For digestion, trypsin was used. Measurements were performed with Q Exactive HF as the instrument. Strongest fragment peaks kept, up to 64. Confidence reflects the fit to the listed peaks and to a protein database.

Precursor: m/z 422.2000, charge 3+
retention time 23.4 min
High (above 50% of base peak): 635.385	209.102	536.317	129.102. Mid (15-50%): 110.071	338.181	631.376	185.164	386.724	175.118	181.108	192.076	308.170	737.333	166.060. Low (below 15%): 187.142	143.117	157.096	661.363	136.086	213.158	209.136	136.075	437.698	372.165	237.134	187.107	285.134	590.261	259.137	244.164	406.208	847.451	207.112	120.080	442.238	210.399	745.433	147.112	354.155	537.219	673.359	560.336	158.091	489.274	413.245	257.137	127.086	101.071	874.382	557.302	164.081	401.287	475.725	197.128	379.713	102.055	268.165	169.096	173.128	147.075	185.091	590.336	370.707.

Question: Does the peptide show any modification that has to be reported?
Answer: No, none.

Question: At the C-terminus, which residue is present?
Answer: The residue is arginine (R).

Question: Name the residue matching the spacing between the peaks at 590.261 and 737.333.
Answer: Between the peaks lies a gap of 147.072, matching phenylalanine (F), for which the residue mass is 147.068.

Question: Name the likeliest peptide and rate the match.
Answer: GVAYHFHDYR
Conf.: 99%

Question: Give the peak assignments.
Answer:
110.071 imm H
120.080 imm F
129.102 a2
136.075 imm Y
157.096 b2
158.091 y1-NH3
175.118 y1
338.181 y2
372.165 AYH internal
437.698 y6 2+
537.219 HFHD internal
590.261 y4
737.333 y5
874.382 y6